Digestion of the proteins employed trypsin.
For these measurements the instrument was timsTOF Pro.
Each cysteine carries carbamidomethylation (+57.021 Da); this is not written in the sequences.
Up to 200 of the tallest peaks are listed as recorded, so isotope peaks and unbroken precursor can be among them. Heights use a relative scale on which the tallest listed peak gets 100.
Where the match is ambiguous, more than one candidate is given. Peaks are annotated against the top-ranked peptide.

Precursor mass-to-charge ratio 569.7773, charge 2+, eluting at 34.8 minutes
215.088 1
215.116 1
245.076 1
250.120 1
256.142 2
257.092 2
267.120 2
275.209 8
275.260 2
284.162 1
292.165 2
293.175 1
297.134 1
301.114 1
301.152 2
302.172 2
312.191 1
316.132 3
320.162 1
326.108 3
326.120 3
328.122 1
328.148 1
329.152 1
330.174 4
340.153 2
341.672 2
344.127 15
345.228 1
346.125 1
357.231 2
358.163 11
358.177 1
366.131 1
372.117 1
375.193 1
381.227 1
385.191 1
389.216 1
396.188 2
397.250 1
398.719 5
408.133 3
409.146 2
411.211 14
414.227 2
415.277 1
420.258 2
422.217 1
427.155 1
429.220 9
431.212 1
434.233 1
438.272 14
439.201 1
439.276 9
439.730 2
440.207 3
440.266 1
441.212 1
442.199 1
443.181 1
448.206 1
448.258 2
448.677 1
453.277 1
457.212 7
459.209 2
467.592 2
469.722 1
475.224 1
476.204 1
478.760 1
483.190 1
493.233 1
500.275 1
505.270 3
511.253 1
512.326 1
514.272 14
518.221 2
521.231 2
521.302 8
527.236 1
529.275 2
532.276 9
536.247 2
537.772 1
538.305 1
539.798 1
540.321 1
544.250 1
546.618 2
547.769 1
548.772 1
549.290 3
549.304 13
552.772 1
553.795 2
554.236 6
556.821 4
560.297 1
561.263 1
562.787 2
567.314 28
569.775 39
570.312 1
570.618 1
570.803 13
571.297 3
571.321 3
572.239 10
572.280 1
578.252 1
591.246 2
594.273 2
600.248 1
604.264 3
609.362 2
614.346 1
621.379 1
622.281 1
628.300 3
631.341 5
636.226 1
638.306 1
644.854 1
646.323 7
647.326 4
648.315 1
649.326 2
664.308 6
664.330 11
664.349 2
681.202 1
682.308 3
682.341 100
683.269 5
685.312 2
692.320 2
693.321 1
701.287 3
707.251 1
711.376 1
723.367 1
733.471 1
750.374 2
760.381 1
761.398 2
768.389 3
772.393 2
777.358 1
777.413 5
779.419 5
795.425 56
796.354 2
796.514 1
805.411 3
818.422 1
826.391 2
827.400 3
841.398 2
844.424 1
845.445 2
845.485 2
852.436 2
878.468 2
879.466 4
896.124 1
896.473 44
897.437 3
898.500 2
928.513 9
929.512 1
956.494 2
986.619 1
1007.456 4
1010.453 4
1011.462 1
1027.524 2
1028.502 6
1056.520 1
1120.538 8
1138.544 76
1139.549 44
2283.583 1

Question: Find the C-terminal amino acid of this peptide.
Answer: K = lysine.

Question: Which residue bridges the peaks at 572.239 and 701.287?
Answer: The match is glutamate (E): gap 129.048, residue mass 129.043.

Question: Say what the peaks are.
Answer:
m/z 275.209: y2 +KK
m/z 438.272: y3 +Y
m/z 567.314: y4 +E
m/z 284.162: y4^2+
m/z 682.341: y5 +D
m/z 341.672: y5^2+
m/z 795.425: y6 +L
m/z 896.473: y7 +T
m/z 1027.524: y8 +M
m/z 344.127: b3 +(pyro)-QMT
m/z 457.212: b4 +L
m/z 572.239: b5 +D
m/z 701.287: b6 +E
m/z 420.258: y3-H2O
m/z 549.304: y4-H2O
m/z 664.330: y5-H2O
m/z 777.413: y6-H2O
m/z 878.468: y7-H2O
m/z 439.730: y7-H2O^2+
m/z 326.120: b3-H2O
m/z 439.201: b4-H2O
m/z 683.269: b6-H2O
m/z 215.088: a2
m/z 316.132: a3
m/z 429.220: a4
m/z 561.263: prec-NH3^2+
m/z 569.775: prec^2+
m/z 1138.544: prec
m/z 245.076: internal-DE
m/z 292.165: internal-YK
m/z 340.153: internal-LDE-H2O
m/z 358.163: internal-LDE
m/z 459.209: internal-TLDE
m/z 1139.549: prec iso1

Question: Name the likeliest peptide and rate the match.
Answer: (pyro)-QMTLDEYKK
Match probability: 0.99

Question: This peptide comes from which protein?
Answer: Hyaluronan/mRNA-binding protein domain-containing protein (EDS130_LOCUS14630, A0A816EG21, Adineta ricciae), residues 345 to 353 (not unique: other genes encoding it, 9).

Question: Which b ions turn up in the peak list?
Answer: b3, b4, b5 and b6.